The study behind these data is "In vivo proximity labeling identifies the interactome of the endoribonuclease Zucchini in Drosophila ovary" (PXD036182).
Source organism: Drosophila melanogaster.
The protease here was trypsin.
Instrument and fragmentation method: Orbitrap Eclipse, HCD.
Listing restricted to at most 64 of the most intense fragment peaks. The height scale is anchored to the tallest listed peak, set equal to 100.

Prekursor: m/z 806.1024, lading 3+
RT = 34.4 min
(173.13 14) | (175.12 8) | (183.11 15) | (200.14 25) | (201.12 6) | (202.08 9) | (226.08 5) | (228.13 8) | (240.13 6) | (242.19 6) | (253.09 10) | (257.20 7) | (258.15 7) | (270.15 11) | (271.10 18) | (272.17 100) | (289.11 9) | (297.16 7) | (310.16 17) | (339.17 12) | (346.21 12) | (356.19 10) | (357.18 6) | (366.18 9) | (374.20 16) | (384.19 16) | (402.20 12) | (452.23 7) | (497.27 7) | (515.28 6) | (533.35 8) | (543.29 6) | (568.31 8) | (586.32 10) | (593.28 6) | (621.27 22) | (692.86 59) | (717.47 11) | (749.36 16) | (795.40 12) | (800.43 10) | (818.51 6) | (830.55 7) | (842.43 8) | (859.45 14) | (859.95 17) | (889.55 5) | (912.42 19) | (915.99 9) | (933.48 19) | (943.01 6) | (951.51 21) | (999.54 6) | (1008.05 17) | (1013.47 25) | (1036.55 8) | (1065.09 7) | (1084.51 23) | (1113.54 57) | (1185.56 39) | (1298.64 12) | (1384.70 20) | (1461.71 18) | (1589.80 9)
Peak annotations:
- 346.21: y3 +AQK
- 621.27: y5 +C[+57.0215]D
- 749.36: y6 +K
- 912.42: y7 +Y
- 1013.47: y8 +T
- 1084.51: y9 +A
- 1185.56: y10 +T
- 593.28: y10++
- 1298.64: y11 +I
- 1461.71: y12 +Y
- 1589.80: y13 +K
- 795.40: y13++
- 859.45: y14++ +K
- 915.99: y15++ +I
- 951.51: y16++ +A
- 1008.05: y17++ +L
- 202.08: b3 +GGS
- 289.11: b4 +S
- 402.20: b5 +L
- 515.28: b6 +L
- 586.32: b7 +A
- 258.15: y2-NH3
- 366.18: y6-H2O++
- 943.01: y16-NH3++
- 999.54: y17-NH3++
- 271.10: b4-H2O
- 384.19: b5-H2O
- 497.27: b6-H2O
- 568.31: b7-H2O
- 374.20: a5
- 800.43: p-NH3+++
- 173.13: internal SL-CO
- 183.11: internal SL-H2O
- 201.12: internal SL
- 242.19: internal IK
- 257.20: internal KK
- 533.35: internal IKKY
- 859.95: y14++ 13C
Rank 1: GGSSLLAIKKYITATYKC[+57.0215]DAQK
Reliability: 99%
Matched intensity: 53%
Cleavages seen: 16 of 21
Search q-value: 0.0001
Measured neutral mass: 2415.285 Da
Residues the ladder does not order: G1-S3, C18-D19, A20-K22